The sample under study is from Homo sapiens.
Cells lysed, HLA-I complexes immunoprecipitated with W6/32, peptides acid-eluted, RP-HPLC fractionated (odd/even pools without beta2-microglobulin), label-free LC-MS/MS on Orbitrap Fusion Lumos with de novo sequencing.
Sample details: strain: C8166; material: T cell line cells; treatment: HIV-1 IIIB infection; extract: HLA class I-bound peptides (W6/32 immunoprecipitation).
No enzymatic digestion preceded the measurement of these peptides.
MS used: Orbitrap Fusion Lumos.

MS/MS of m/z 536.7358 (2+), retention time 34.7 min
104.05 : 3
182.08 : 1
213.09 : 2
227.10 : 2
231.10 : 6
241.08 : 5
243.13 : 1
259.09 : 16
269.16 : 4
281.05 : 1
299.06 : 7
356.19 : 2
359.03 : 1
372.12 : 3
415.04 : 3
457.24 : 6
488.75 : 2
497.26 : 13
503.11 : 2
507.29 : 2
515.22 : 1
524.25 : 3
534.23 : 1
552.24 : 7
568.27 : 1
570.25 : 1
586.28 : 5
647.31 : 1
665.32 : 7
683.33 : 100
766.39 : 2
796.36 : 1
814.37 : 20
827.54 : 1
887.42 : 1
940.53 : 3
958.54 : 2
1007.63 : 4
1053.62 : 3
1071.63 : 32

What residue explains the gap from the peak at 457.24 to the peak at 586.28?
The residue matching the gap of 129.04 is glutamate (E), residue mass 129.04.

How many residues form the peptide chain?
The peptide is 9 residues long.

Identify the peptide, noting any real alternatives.
EEMPETSHL 0.99

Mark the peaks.
104.05: imm(M) | 227.10: PE internal | 231.10: a2 | 241.08: b2-H2O | 259.09: b2 | 269.16: y2 | 356.19: y3 | 372.12: b3-H2O | 457.24: y4 | 552.24: PETSH internal | 568.27: y5-H2O | 586.28: y5 | 665.32: y6-H2O | 683.33: y6 | 796.36: y7-H2O | 814.37: y7

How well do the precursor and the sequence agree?
Computed m/z 536.7344, giving +2.6 ppm error.

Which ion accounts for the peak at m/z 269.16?
The signal at m/z 269.16 corresponds to y2, namely the last 2 residues (HL), charge 1+.